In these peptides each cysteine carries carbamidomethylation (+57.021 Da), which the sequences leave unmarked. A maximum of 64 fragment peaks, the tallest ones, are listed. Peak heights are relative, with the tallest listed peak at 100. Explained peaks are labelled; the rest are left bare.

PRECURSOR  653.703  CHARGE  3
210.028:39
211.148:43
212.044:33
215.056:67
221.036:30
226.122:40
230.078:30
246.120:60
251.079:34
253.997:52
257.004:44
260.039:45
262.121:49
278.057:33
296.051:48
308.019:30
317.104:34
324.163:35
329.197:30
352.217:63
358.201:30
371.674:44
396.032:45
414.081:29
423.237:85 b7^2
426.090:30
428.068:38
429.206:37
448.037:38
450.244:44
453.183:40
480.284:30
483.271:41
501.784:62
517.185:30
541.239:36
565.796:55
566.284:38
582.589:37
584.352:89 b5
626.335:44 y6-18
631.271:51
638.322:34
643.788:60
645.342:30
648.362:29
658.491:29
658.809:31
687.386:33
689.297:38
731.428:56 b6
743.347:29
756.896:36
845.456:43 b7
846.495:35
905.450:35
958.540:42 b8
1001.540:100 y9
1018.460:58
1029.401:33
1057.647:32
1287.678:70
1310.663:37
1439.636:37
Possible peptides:
- RLVNTFNLPFLPTPMAK, probability 90%
Elemental formula: C92H147N23O22S
Calculated monoisotopic mass: 1958.0812 Da
Share of listed intensity explained: 17%
Bonds covered: 4 of 16
Precursor neutral mass: 1958.087 Da
Residues the ladder does not order: R1-T5, P9-K17

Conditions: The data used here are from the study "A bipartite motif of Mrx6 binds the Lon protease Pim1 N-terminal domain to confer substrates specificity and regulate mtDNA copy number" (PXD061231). The sample was taken from Saccharomyces cerevisiae. Experimental condition: material: mitochondria. Enzyme used for proteolysis: trypsin. Instrument used: impact II. These are deconvoluted peaks, so an ion of higher charge, the precursor included, can appear at its 1+ m/z.